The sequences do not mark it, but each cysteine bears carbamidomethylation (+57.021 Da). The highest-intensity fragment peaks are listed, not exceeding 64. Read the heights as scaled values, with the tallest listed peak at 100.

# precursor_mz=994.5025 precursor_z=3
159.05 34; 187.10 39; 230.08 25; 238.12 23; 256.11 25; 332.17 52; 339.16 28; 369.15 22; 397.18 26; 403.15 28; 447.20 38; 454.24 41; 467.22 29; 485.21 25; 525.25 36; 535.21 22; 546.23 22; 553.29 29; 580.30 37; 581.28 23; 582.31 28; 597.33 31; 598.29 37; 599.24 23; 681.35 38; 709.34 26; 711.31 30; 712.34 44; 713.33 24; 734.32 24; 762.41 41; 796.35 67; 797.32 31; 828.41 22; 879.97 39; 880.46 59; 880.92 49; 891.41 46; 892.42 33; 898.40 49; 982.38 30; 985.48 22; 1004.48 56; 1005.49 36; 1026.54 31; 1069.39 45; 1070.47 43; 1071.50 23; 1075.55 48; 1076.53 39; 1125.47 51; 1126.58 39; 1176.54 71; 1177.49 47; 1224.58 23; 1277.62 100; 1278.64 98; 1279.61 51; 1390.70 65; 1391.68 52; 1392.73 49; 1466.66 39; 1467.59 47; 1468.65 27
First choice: SVVCIEFKPGLEGVPATQSSVSYVDGQK
Reliability: good, 90%
Competing matches: n/a
PTMs: only the fixed ones
Elemental formula: C131H209N33O44S
Calculated mass: 2980.4852 Da
Share of listed intensity explained: 19%
Backbone bonds with an ion: 9 of 27
Protein's organism: Trichodesmium erythraeum
Annotation: {"159.05": "a2", "187.10": "b2", "332.17": "y3", "447.20": "y4", "535.21": "y10²⁺", "546.23": "y5", "709.34": "y6", "734.32": "y14²⁺", "796.35": "y7", "797.32": "y7 M+1", "982.38": "y9", "1069.39": "y10", "1466.66": "y14"}

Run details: Sample: Trichodesmium erythraeum IMS101. The sample: strain: IMS101. Digest: trypsin. Mass spectrometer used: Orbitrap Fusion. Fragment m/z values are accurate only to about 0.5.